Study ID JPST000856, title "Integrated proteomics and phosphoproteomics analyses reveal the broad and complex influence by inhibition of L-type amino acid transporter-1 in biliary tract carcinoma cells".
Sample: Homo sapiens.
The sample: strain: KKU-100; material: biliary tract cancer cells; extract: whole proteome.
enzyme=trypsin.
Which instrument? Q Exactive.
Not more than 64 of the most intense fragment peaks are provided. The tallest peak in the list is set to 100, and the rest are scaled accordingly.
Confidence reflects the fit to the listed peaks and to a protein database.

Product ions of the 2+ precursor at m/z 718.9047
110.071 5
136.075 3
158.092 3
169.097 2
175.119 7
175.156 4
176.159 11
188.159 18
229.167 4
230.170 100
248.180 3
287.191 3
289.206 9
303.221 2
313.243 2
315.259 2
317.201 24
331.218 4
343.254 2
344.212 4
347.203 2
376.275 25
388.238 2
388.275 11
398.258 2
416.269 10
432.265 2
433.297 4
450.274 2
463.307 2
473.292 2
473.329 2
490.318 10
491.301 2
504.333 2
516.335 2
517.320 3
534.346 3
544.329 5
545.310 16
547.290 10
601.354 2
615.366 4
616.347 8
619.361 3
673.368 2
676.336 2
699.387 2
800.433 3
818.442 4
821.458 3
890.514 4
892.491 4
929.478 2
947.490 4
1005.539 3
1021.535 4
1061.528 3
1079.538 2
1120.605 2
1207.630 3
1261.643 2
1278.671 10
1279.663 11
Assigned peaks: intact tag 230.170 | a1 289.206 | b1 317.201 | y1 376.275 | a2 388.275 | b2-H2O 398.258 | b2 416.269 | y2-NH3 473.292 | y2 490.318 | a3 517.320 | b3 545.310 | y3-H2O 601.354 | b4 616.347 | y3 619.361 | b5-H2O 699.387 | b6-H2O 800.433 | b6 818.442 | y5 821.458 | y6 892.491 | b7-H2O 929.478 | b7 947.490 | y7 1021.535 | b8 1061.528 | y8 1120.605
Ranking: {"[TMT6plex]-SVQ[Deamidated]ATTENK[TMT6plex]": 0.99}
Formula: C55[13C]8H107N13[15N]2O22 | Monoisotopic mass: 1435.7924 Da | Precursor mass error: +1.7 ppm | Share of listed intensity explained: 61% | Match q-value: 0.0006 | Source protein: Delta(3,5)-Delta(2,4)-dienoyl-CoA isomerase, mitochondrial (ECH1, Q13011) | Stretches of unproven order: none